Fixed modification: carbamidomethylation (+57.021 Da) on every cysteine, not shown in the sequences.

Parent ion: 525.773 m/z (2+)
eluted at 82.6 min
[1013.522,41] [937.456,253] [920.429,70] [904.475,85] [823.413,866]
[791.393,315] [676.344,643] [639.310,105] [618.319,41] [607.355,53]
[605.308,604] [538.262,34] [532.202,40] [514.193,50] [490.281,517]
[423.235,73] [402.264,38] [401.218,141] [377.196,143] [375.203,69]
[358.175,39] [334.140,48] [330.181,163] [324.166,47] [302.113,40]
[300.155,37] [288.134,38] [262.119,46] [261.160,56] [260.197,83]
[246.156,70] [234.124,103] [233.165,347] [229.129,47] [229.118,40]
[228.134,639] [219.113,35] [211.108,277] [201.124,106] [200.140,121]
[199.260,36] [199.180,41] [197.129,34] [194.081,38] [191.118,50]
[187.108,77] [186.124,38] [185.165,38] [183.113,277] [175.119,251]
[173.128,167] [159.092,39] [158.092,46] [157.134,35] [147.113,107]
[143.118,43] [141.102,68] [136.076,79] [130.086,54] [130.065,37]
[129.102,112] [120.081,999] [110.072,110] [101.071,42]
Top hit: LNFADLMAR - 99%
Formula: C46H75N13O13S; Theoretical neutral mass: 1049.5328 Da; Explained intensity: 65%; Precursor neutral mass: 1049.531 Da; Order not fixed by the main ion series: none
Interpreted peaks:
| m/z | ion |
|---|---|
| 175.119 | y1 |
| 246.156 | y2 |
| 377.196 | y3 |
| 490.281 | y4 |
| 605.308 | y5 |
| 676.344 | y6 |
| 823.413 | y7 |
| 937.456 | y8 |
| 228.134 | b2 |
| 375.203 | b3 |
| 158.092 | y1-NH3 |
| 229.129 | y2-NH3 |
| 920.429 | y8-NH3 |
| 211.108 | b2-NH3 |
| 358.175 | b3-NH3 |
| 200.140 | a2 |
| 191.118 | internal FA-CO |
| 201.124 | internal DL-CO |
| 219.113 | internal FA |
| 229.118 | internal DL |
| 234.124 | internal NF-CO |
| 262.119 | internal NF |
| 300.155 | internal ADL |
| 334.140 | internal FAD |
| 120.081 | Imm-F |

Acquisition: Sampled organism(s): Homo sapiens. Sample details: material: saliva; clinical group: healthy; fraction: 4. Precursors were fragmented using HCD.